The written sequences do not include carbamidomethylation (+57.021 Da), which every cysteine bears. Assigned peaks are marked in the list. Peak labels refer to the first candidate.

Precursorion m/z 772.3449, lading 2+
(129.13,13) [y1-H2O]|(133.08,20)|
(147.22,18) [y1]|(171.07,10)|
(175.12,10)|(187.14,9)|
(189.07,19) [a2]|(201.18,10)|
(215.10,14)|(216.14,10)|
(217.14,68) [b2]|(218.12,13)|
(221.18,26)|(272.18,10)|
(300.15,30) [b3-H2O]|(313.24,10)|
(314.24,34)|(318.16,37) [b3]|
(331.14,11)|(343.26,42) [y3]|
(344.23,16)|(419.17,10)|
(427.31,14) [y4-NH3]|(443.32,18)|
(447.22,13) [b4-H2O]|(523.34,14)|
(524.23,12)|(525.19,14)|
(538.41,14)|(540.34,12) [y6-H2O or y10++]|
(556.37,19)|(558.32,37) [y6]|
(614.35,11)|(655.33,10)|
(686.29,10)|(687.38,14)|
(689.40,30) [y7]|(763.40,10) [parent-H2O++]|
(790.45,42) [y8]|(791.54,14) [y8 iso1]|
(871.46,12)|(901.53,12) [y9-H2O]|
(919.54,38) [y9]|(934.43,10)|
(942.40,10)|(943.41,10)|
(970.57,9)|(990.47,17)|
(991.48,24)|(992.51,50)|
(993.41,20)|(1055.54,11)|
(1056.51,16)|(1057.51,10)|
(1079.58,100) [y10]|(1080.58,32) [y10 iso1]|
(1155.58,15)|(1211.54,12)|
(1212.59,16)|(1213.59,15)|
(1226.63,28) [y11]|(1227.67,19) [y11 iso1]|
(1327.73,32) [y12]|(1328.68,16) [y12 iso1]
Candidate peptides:
#1 SETFCETMGGTPVK | firm
Elemental formula: C64H102N16O24S2; Calculated monoisotopic mass: 1542.6694 Da; Error: +3.8 ppm; Bonds covered: 9 of 13; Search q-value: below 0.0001; Residues the ladder does not order: S1-E2, G9-T11, P12-V13

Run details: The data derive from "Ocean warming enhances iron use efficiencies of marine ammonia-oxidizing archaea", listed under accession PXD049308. Material from Nitrosopumilus maritimus SCM1 was analysed. The study asks how growth temperature and iron availability interact to shape iron requirements and iron use efficiency in the marine ammonia-oxidizing archaeon Nitrosopumilus maritimus SCM1. Cultures were grown at 23, 27 and 32 °C under low-iron (250 nM) and high-iron (1.25 µM) conditions, and whole-cell proteomes were compared. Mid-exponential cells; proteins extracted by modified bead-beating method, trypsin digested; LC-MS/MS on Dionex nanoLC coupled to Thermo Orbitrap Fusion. Sample conditions: strain: SCM1; material: whole cells; medium: trace metal clean medium with 1 mM ammonia. The sample was digested using trypsin. Mass spectrometer used: Orbitrap Fusion. Fragment m/z values are accurate only to about 0.5.